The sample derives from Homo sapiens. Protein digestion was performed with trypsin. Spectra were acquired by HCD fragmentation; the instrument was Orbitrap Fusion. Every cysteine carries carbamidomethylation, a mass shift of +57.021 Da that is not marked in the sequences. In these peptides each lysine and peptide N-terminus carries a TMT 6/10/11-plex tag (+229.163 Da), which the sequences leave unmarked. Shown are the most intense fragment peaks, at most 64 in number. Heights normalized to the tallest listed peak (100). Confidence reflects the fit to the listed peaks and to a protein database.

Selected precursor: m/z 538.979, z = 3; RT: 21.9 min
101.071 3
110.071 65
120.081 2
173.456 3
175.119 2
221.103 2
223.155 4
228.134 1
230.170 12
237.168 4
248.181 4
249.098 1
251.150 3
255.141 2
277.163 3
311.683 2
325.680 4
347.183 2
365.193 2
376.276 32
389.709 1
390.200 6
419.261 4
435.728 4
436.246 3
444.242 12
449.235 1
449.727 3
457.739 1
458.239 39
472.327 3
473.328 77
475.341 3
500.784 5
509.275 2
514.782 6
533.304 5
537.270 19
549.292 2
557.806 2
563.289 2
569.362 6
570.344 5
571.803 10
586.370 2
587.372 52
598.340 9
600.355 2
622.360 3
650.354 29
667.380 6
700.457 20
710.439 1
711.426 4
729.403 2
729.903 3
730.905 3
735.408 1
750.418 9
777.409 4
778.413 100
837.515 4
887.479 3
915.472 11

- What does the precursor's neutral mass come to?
  1613.915 Da. Working: subtract the proton mass 1.00728 from the m/z, then multiply by 3.

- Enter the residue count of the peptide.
  Peptide length = 9 residues.

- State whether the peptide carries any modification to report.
  Modifications to report: none.

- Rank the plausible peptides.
  CFLQHINPK - very high

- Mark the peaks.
  immonium Q 101.071
immonium H 110.071
immonium F 120.081
HI-CO internal 223.155
IN internal 228.134
tag ion 230.170
y2++ 237.168
HI internal 251.150
HIN internal 365.193
y1 376.276
b1 390.200
y5++ 419.261
b5-H2O++ 449.235
b5-NH3++ 449.727
b5++ 458.239
y2 473.328
a2 509.275
b6++ 514.782
precursor-NH3+++ 533.304
b2 537.270
b7-NH3++ 563.289
y3-H2O 569.362
y3-NH3 570.344
b7++ 571.803
y3 587.372
a3 622.360
b3 650.354
y4 700.457
a4 750.418
b4 778.413
y5 837.515
a5 887.479
b5 915.472

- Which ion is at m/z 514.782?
  m/z: 514.782 | Ion: b6++ | Description: the first 6 residues (CFLQHI), charge 2+